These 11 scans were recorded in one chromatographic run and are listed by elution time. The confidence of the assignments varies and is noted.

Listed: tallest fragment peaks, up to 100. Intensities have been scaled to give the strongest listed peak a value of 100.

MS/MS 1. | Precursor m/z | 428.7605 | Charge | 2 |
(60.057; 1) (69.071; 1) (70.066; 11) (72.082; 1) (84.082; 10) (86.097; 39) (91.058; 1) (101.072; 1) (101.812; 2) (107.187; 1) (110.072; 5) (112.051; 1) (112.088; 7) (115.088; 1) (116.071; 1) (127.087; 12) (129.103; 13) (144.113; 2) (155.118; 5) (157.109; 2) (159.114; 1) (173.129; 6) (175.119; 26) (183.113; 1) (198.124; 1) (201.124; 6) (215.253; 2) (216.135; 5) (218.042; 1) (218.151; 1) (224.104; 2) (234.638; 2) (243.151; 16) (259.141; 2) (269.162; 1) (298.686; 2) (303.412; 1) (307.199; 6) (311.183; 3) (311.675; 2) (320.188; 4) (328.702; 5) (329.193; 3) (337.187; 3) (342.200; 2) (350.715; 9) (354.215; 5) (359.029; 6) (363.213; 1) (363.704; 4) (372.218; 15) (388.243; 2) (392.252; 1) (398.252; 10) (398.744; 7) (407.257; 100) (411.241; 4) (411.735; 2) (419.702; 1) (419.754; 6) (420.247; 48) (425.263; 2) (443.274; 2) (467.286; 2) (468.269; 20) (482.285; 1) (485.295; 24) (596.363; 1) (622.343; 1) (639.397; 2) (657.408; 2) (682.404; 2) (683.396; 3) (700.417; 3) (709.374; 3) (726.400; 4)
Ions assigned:
m/z 70.066: immonium P
m/z 84.082: immonium K-17
m/z 86.097: immonium L/I
m/z 112.088: immonium R-17
m/z 129.103: a1
m/z 157.109: y1-18
m/z 175.119: y1
m/z 216.135: a2
m/z 234.638: y4-17^2+
m/z 243.151: y4^2+
m/z 298.686: y5-17^2+
m/z 307.199: y5^2+
m/z 311.183: int(PGR)
m/z 342.200: y6-17^2+
m/z 350.715: y6^2+
m/z 354.215: b3-18
m/z 388.243: y3
m/z 419.754: p-18^2+
m/z 420.247: p-17^2+
m/z 467.286: y4-18
m/z 468.269: y4-17
m/z 485.295: y4
m/z 596.363: y5-17
m/z 682.404: b6
m/z 683.396: y6-17
m/z 700.417: y6
Potential peptides:
  (carb)-ISKPGRR, probability 80%
  ISK(carb)PGRR, probability 5%

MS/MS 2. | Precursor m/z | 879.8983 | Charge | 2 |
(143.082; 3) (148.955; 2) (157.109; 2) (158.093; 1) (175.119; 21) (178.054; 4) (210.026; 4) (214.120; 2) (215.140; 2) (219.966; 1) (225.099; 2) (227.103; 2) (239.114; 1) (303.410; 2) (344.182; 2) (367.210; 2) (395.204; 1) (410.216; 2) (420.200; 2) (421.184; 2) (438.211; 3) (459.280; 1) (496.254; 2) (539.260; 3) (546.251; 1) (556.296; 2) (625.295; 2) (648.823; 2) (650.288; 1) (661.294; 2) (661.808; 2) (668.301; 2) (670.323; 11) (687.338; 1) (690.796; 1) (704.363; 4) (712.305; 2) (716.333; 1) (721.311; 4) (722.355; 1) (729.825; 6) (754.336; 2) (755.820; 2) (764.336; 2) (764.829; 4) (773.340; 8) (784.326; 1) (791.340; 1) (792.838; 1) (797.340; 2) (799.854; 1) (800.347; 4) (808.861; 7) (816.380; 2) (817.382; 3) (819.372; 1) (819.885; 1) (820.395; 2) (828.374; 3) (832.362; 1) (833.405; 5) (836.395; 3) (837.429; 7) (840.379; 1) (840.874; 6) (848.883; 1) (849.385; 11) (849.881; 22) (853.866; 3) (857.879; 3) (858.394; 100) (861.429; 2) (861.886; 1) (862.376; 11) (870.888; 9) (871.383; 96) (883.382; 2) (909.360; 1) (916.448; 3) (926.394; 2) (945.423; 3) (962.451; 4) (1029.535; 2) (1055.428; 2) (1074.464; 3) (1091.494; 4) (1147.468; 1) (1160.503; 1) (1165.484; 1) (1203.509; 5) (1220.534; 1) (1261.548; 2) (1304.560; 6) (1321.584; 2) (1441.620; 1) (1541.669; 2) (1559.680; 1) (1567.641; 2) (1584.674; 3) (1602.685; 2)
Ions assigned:
m/z 143.082: b1
m/z 157.109: y1-18
m/z 158.093: y1-17
m/z 175.119: y1
m/z 214.120: b2
m/z 225.099: int(SH)
m/z 239.114: int(HT)
m/z 410.216: a4
m/z 420.200: b4-18
m/z 438.211: b4
m/z 459.280: y3
m/z 539.260: b5
m/z 546.251: y8^2+
m/z 556.296: y4-17
m/z 650.288: b6-18
m/z 661.294: y10^2+
m/z 668.301: b6
m/z 687.338: y5-17
m/z 704.363: y5
m/z 721.311: y11-17^2+
m/z 729.825: y11^2+
m/z 764.336: y12-18^2+
m/z 764.829: y12-17^2+
m/z 773.340: y12^2+
m/z 784.326: b13-17^2+
m/z 792.838: b13^2+
m/z 797.340: b7
m/z 799.854: y13-18^2+
m/z 800.347: y13-17^2+
m/z 808.861: y13^2+
m/z 816.380: y6-17
m/z 833.405: y6
m/z 870.888: p-18^2+
m/z 871.383: p-17^2+
m/z 926.394: b8
m/z 945.423: y7-17
m/z 962.451: y7
m/z 1055.428: b9
m/z 1074.464: y8-17
m/z 1091.494: y8
m/z 1203.509: y9-17
m/z 1220.534: y9
m/z 1304.560: y10-17
m/z 1321.584: y10
m/z 1441.620: y11-17
m/z 1567.641: b13-17
m/z 1584.674: b13
Potential peptides:
  (carb)-VASHTEEEEMNQRR, probability 90%

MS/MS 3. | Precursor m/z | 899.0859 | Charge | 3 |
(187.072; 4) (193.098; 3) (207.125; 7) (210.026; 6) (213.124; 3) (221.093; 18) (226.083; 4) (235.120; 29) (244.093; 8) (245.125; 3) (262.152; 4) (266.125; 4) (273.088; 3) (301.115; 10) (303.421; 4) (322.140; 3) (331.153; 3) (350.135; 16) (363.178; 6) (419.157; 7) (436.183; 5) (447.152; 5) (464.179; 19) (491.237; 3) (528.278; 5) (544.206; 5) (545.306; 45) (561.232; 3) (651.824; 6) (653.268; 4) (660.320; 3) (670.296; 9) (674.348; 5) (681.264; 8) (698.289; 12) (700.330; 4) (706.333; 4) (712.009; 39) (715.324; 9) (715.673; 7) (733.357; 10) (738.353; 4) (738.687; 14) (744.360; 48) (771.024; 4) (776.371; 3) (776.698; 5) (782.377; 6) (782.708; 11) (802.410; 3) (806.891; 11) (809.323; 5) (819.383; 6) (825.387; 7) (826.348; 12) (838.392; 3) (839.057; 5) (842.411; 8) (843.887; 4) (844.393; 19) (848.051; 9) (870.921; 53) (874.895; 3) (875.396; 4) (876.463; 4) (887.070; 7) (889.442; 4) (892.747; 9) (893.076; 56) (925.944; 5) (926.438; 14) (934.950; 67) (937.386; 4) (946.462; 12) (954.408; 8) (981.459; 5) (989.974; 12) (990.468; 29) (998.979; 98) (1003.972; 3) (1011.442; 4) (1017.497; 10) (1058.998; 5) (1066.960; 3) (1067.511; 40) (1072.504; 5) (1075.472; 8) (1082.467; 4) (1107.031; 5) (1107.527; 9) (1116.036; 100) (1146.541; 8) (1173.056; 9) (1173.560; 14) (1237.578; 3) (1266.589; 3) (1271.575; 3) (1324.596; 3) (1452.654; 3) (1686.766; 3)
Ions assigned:
m/z 187.072: int(GE)
m/z 193.098: a2
m/z 207.125: int(PH-28)
m/z 221.093: b2
m/z 226.083: int(EN-18)
m/z 235.120: int(PH)
m/z 244.093: int(EN)
m/z 245.125: y2-17
m/z 262.152: y2
m/z 266.125: int(HQ)
m/z 301.115: int(GEN)
m/z 322.140: a3
m/z 350.135: b3
m/z 363.178: int(PHQ)
m/z 436.183: a4
m/z 447.152: b4-17
m/z 464.179: b4
m/z 491.237: int(PHQQ)
m/z 528.278: y5-17
m/z 544.206: b5-17
m/z 545.306: y5
m/z 561.232: b5
m/z 651.824: y12^2+
m/z 670.296: a6
m/z 674.348: y6
m/z 681.264: b6-17
m/z 698.289: b6
m/z 733.357: y13^2+
m/z 782.377: y21^3+
m/z 782.708: y21^3+ isotope
m/z 802.410: y7
m/z 806.891: y14^2+
m/z 809.323: b7-17
m/z 825.387: y22^3+
m/z 826.348: b7
m/z 842.411: y15^2+
m/z 844.393: y23^3+
m/z 870.921: y16^2+
m/z 874.895: b15^2+
m/z 875.396: b15^2+ isotope
m/z 889.442: y8
m/z 892.747: p-18^3+
m/z 893.076: p-17^3+
m/z 925.944: y17-18^2+
m/z 926.438: y17-17^2+
m/z 934.950: y17^2+
m/z 937.386: b8-17
m/z 946.462: y9
m/z 954.408: b8
m/z 989.974: y18-18^2+
m/z 990.468: y18-17^2+
m/z 998.979: y18^2+
m/z 1017.497: y10
m/z 1058.998: y19-17^2+
m/z 1066.960: b19-17^2+
m/z 1067.511: y19^2+
m/z 1075.472: b19^2+
m/z 1082.467: b10
m/z 1107.031: y20-18^2+
m/z 1107.527: y20-17^2+
m/z 1116.036: y20^2+
m/z 1146.541: y11
m/z 1173.056: y21^2+
m/z 1173.560: y21^2+ isotope
m/z 1237.578: y22^2+
Potential peptides:
  YGENPHQQGAFYREAGSQEPSVSR via the M+1 peak, probability 99%

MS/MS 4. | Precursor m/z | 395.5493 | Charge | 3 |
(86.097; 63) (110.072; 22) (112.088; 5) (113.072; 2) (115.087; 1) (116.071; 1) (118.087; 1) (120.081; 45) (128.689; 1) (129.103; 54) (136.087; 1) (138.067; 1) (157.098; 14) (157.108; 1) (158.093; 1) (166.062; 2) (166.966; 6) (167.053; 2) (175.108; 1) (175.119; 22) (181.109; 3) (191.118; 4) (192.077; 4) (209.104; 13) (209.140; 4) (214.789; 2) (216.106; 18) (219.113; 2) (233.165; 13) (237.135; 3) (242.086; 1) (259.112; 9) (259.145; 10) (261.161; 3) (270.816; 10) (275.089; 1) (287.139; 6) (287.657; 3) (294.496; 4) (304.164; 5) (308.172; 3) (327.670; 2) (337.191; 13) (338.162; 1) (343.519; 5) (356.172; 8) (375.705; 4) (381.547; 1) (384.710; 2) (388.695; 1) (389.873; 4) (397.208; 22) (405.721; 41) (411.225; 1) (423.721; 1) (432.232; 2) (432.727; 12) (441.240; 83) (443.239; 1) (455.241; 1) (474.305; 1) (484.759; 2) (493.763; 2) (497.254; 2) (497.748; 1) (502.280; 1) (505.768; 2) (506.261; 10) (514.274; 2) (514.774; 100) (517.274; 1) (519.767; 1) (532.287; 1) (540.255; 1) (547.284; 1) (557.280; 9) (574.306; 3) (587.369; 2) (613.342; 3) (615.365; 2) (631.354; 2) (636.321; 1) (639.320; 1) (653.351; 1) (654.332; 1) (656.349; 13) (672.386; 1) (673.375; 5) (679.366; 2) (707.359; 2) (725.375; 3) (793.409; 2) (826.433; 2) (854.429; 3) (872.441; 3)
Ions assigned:
m/z 86.097: immonium L/I
m/z 110.072: immonium H
m/z 112.088: immonium R-17
m/z 120.081: immonium F
m/z 129.103: a1
m/z 157.098: b1
m/z 157.108: y1-18
m/z 158.093: y1-17
m/z 175.119: y1
m/z 181.109: int(AH-28)
m/z 191.118: int(FA-28)
m/z 209.104: int(AH)
m/z 209.140: int(HV-28)
m/z 219.113: int(FA)
m/z 237.135: int(HV)
m/z 270.816: y6^3+
m/z 287.139: y2-17
m/z 287.657: y4^2+
m/z 294.496: y7^3+
m/z 304.164: b2
m/z 308.172: int(AHV)
m/z 337.191: y5^2+
m/z 343.519: y8^3+
m/z 356.172: int(FAH)
m/z 389.873: p-17^3+
m/z 397.208: y6-17^2+
m/z 405.721: y6^2+
m/z 432.232: b7-18^2+
m/z 432.727: b7-17^2+
m/z 441.240: b7^2+
m/z 443.239: y3-17
m/z 455.241: int(FAHV)
m/z 497.254: b8-17^2+
m/z 505.768: b8^2+
m/z 506.261: y8-17^2+
m/z 514.774: y8^2+
m/z 557.280: y4-17
m/z 574.306: y4
m/z 656.349: y5-17
m/z 673.375: y5
m/z 707.359: b6-18
m/z 725.375: b6
m/z 793.409: y6-17
Potential peptides:
  (carb)-LFAHVNRER, probability 90%

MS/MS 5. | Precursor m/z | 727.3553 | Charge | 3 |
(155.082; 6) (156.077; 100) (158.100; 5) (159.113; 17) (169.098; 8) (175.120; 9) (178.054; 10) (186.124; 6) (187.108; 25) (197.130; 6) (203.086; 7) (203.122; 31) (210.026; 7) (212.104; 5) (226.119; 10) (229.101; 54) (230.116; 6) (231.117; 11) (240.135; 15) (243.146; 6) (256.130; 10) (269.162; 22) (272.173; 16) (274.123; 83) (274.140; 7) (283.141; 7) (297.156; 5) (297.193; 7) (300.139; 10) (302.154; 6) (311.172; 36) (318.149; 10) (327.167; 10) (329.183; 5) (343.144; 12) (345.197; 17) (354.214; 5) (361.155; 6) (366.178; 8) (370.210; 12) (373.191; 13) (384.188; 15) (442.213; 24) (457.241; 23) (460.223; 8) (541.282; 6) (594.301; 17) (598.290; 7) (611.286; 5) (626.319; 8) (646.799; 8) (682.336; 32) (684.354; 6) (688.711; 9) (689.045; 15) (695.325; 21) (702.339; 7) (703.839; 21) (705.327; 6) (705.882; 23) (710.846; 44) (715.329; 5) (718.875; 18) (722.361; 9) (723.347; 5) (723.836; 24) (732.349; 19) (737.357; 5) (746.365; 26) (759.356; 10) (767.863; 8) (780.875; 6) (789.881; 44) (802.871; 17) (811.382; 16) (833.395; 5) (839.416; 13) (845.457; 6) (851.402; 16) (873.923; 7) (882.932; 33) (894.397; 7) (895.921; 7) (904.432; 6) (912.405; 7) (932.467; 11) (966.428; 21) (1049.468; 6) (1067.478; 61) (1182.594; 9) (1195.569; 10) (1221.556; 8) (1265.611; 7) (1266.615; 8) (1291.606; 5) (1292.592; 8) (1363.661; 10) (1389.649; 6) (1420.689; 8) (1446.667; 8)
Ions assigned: nothing assigned
Potential peptides: no reliable match

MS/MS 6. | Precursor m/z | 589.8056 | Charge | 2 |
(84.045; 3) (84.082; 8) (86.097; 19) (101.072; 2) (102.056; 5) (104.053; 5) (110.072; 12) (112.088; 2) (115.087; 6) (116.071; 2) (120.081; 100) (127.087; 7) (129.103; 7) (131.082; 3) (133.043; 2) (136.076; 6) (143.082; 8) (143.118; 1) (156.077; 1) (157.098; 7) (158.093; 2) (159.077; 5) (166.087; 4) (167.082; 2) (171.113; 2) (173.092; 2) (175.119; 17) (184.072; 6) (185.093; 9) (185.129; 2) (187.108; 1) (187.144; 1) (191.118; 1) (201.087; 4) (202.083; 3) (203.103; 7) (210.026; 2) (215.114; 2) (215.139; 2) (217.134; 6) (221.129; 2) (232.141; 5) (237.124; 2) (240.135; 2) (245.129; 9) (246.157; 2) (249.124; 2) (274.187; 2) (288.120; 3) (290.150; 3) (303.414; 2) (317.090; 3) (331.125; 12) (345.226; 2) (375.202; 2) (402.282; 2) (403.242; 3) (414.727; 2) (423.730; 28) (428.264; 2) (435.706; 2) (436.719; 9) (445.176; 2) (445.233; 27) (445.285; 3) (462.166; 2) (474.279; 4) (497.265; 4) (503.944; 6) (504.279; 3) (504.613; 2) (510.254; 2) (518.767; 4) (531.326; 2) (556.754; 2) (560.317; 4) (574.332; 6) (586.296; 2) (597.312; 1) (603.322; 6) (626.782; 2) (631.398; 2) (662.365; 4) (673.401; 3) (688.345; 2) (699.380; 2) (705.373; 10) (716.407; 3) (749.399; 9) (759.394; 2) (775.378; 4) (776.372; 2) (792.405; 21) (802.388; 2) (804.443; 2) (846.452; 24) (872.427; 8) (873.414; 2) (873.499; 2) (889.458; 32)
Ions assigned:
m/z 84.045: immonium E-18
m/z 102.056: immonium E
m/z 104.053: immonium M
m/z 112.088: immonium R-17
m/z 115.087: a2
m/z 120.081: immonium F
m/z 143.082: b2
m/z 157.098: int(PS-28)
m/z 158.093: y1-17
m/z 167.082: int(PS-18)
m/z 175.119: y1
m/z 185.093: int(PS)
m/z 217.134: int(FP-28)
m/z 245.129: int(FP)
m/z 274.187: y2
m/z 290.150: b3
m/z 428.264: y3-17
m/z 436.719: y7-17^2+
m/z 445.176: int(PSME)
m/z 445.233: y7^2+
m/z 445.285: y3
m/z 510.254: y8-17^2+
m/z 518.767: y8^2+
m/z 574.332: y4
m/z 688.345: y5-17
m/z 705.373: y5
m/z 775.378: y6-17
m/z 792.405: y6
m/z 872.427: y7-17
m/z 889.458: y7
Potential peptides:
  AAFPSMEK(carb)VR, probability 90%

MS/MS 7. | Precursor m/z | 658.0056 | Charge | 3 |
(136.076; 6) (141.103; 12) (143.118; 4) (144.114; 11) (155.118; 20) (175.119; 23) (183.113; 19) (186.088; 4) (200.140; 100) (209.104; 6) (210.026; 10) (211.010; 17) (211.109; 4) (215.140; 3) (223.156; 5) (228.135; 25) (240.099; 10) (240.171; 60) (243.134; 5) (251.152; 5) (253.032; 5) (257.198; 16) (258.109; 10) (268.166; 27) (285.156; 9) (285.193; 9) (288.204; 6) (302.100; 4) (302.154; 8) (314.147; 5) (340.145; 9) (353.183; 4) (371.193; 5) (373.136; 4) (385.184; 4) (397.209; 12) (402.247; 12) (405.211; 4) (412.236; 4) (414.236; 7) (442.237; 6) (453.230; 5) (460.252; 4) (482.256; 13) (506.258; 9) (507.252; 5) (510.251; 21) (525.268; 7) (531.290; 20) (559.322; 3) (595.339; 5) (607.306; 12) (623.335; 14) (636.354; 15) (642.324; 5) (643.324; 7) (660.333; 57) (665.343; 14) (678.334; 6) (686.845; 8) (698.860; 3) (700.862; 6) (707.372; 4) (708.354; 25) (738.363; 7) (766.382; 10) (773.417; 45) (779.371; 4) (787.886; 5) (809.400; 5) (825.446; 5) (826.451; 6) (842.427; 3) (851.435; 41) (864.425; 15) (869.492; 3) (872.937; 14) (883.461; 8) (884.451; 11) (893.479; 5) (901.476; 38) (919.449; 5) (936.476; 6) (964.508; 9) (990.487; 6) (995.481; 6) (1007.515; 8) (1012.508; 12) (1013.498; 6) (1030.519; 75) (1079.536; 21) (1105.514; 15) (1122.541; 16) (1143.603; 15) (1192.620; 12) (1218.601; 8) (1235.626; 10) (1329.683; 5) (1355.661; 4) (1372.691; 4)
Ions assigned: nothing assigned
Potential peptides: unknown

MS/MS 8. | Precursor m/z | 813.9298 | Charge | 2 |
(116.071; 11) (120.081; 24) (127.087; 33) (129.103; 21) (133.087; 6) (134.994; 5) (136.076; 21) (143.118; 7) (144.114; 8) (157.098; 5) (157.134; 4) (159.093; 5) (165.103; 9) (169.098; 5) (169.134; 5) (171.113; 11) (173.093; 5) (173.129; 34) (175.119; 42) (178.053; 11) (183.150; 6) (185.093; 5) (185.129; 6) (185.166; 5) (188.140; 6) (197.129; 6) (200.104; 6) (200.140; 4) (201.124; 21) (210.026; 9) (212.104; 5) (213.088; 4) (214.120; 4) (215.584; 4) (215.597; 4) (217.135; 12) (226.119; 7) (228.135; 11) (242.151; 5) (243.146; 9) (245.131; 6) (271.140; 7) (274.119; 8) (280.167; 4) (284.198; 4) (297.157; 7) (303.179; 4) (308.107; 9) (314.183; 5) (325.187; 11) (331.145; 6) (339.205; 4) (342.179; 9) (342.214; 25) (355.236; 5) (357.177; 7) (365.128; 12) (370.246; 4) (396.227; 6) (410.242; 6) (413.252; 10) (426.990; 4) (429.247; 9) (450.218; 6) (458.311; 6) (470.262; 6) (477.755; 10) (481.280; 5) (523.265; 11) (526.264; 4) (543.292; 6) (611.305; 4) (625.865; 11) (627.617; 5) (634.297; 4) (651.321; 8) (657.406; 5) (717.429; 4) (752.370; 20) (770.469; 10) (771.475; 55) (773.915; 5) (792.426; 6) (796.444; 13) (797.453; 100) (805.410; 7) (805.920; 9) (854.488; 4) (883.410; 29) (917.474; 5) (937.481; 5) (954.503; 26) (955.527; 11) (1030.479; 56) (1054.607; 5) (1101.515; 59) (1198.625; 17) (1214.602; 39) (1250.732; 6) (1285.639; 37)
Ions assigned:
m/z 120.081: immonium F
m/z 136.076: immonium Y
m/z 143.118: a2
m/z 171.113: b2
m/z 175.119: y1
m/z 303.179: y2
m/z 314.183: int(AK(carb)A)
m/z 325.187: b3-17
m/z 342.214: b3
m/z 396.227: b4-17
m/z 413.252: b4
m/z 523.265: y4
m/z 634.297: y5-17
m/z 651.321: y5
m/z 752.370: y6
m/z 805.410: p-17^2+
m/z 883.410: y7
m/z 1030.479: y8
m/z 1101.515: y9
m/z 1214.602: y10
m/z 1285.639: y11
Potential peptides:
  VAK(carb)ALAFMTQGYQR, probability 75%
  (carb)-VAKALAFMTQGYQR, probability 15%

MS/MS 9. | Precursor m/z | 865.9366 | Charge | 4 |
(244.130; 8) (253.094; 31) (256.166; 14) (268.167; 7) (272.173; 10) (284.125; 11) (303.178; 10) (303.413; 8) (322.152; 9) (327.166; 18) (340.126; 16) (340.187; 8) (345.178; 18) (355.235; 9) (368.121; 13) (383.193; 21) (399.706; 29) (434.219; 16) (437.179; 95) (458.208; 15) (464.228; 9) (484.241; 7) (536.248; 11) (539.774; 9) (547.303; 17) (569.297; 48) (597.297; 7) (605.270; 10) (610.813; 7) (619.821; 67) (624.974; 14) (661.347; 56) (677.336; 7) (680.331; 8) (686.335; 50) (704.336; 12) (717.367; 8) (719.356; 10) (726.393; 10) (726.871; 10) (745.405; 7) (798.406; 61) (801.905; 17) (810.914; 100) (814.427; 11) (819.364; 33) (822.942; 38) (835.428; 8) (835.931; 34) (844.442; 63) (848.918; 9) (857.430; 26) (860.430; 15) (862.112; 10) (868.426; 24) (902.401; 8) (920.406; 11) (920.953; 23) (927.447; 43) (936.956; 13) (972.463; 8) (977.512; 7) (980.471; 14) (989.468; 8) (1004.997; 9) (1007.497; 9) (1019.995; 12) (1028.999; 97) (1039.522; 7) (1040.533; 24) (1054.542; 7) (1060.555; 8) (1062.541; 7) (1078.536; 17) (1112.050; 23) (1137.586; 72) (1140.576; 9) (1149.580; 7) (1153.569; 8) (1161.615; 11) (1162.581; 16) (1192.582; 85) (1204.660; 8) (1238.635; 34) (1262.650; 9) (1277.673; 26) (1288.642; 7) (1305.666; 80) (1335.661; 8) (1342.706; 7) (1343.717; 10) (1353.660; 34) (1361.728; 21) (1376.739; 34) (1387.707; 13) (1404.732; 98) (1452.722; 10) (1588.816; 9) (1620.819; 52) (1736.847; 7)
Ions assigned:
m/z 244.130: b2
m/z 253.094: int(HD)
m/z 268.167: int(PAV)
m/z 284.125: int(DPA)
m/z 303.178: y2
m/z 322.152: int(PSH)
m/z 327.166: b3-18
m/z 340.126: int(SHD)
m/z 340.187: int(PLE)
m/z 345.178: b3
m/z 383.193: int(DPAV)
m/z 399.706: y6^2+
m/z 434.219: y3
m/z 437.179: int(PSHD)
m/z 458.208: b4-18
m/z 464.228: y7^2+
m/z 484.241: int(PAVDT)
m/z 539.774: b9^2+
m/z 547.303: y4
m/z 569.297: y9^2+
m/z 605.270: int(PSHDPA)
m/z 610.813: y10-18^2+
m/z 619.821: y10^2+
m/z 624.974: y16^3+
m/z 661.347: y5
m/z 677.336: y11^2+
m/z 686.335: y18^3+
m/z 704.336: b6
m/z 719.356: y19^3+
m/z 726.871: y12^2+
m/z 798.406: y6
m/z 801.905: y14-18^2+
m/z 810.914: y14^2+
m/z 860.430: b7
m/z 868.426: y15^2+
m/z 920.953: b17^2+
m/z 927.447: y7
m/z 936.956: y16^2+
m/z 980.471: y17^2+
m/z 1004.997: b19^2+
m/z 1007.497: b8
m/z 1019.995: y18-18^2+
m/z 1028.999: y18^2+
m/z 1039.522: y28^3+
m/z 1040.533: y8
m/z 1054.542: b20^2+
m/z 1078.536: b9
m/z 1112.050: b21^2+
m/z 1137.586: y9
m/z 1153.569: b22-18^2+
m/z 1162.581: b22^2+
m/z 1192.582: b11
m/z 1238.635: y10
m/z 1277.673: a12
m/z 1288.642: b12-17
m/z 1305.666: b12
m/z 1335.661: y11-18
m/z 1353.660: y11
m/z 1376.739: a13
m/z 1387.707: b13-17
m/z 1404.732: b13
m/z 1452.722: y12
m/z 1588.816: b15
m/z 1620.819: y14
Potential peptides:
  (carb)-SLTMIDRFAGGIVPSHDPAVDTPLEHNLMQR, probability 50%
  something else, probability 50%

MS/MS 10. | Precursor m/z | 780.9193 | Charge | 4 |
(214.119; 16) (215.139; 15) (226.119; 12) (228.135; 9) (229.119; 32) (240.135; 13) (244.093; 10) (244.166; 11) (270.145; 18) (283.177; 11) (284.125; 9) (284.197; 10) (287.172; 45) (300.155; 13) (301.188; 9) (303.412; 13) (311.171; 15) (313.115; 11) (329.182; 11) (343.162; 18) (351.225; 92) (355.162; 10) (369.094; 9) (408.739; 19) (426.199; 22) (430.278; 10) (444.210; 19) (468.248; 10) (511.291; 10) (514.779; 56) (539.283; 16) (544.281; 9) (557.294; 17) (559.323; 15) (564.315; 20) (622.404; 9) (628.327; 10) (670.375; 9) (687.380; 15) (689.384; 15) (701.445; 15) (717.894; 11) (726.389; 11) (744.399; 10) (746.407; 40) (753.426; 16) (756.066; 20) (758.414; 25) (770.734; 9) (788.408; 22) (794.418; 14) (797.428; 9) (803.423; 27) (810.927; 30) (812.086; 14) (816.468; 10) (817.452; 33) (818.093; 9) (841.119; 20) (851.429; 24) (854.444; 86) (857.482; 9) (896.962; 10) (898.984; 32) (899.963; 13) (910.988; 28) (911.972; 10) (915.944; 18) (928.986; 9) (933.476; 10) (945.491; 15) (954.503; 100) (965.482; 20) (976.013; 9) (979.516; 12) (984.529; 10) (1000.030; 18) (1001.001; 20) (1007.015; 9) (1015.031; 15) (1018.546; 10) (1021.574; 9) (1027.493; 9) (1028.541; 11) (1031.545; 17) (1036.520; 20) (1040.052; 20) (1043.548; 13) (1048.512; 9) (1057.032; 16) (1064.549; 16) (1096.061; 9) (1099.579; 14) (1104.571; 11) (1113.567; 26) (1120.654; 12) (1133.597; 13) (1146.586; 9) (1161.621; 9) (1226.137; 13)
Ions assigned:
m/z 229.119: b2
m/z 244.093: int(DAG)
m/z 300.155: b3
m/z 311.171: y8^3+
m/z 329.182: int(AGSL)
m/z 351.225: y6^2+
m/z 408.739: y7^2+
m/z 426.199: b5-18
m/z 444.210: b5
m/z 514.779: y9^2+
m/z 539.283: b6-18
m/z 557.294: b6
m/z 564.315: y10^2+
m/z 670.375: b7
m/z 689.384: y12^2+
m/z 701.445: y6
m/z 717.894: y13^2+
m/z 746.407: y14^2+
m/z 810.927: y15^2+
m/z 816.468: y7
m/z 854.444: y16^2+
m/z 910.988: y17^2+
m/z 945.491: y18-18^2+
m/z 954.503: y18^2+
m/z 1028.541: y9
m/z 1031.545: y19-17^2+
m/z 1040.052: y19^2+
m/z 1096.061: y20-17^2+
m/z 1104.571: y20^2+
m/z 1146.586: y21-17^2+
m/z 1226.137: y23^2+
Potential peptides:
  LDAGSLLAATEK(carb)SLSEGGHLVPDDVRTAVR, probability 90%

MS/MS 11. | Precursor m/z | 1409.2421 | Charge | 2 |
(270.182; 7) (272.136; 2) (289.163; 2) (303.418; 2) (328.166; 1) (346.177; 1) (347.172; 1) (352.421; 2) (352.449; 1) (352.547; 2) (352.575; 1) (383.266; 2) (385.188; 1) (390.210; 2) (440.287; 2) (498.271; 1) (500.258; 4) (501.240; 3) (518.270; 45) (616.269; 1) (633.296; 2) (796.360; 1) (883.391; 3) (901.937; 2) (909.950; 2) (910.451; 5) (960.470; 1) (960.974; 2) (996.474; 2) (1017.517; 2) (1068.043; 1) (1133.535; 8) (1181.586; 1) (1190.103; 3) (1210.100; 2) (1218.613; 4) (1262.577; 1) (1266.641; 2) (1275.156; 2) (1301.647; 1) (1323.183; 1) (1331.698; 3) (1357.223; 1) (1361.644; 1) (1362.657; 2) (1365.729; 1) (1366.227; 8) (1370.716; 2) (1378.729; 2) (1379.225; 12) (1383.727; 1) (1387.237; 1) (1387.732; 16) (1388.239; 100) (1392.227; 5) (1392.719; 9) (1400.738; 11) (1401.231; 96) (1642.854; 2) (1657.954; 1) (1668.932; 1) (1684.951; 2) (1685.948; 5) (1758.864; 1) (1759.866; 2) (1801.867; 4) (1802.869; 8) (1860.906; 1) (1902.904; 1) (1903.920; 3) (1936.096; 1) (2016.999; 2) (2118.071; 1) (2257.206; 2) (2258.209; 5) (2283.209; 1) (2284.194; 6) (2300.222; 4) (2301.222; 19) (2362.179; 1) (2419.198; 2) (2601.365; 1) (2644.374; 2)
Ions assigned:
m/z 270.182: b2
m/z 272.136: y2-17
m/z 289.163: y2
m/z 328.166: int(PFT-18)
m/z 346.177: int(PFT)
m/z 383.266: b3
m/z 390.210: y3
m/z 440.287: b4
m/z 500.258: y4-18
m/z 501.240: y4-17
m/z 518.270: y4
m/z 616.269: y5-17
m/z 633.296: y5
m/z 796.360: y6
m/z 883.391: y7
m/z 909.950: y15^2+
m/z 960.470: y16^2+
m/z 960.974: y16^2+ isotope
m/z 996.474: y8
m/z 1133.535: y9
m/z 1262.577: y10
m/z 1361.644: y11
m/z 1362.657: y11 isotope
m/z 1400.738: p-17^2+
m/z 1684.951: b15
m/z 1685.948: b15 isotope
m/z 1801.867: y15-17
m/z 1802.869: y15-17 isotope
m/z 1902.904: y16-17
m/z 1903.920: y16-17 isotope
m/z 2300.222: b20
m/z 2644.374: y23-17
Potential peptides:
  (carb)-LILGPFTLTPGFRVEHISYDQTNR, probability 90%

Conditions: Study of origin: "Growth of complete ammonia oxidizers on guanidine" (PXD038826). Species of origin: Candidatus Nitrospira inopinata. Digest: trypsin. Instrument: Q Exactive HF (fragmentation by HCD).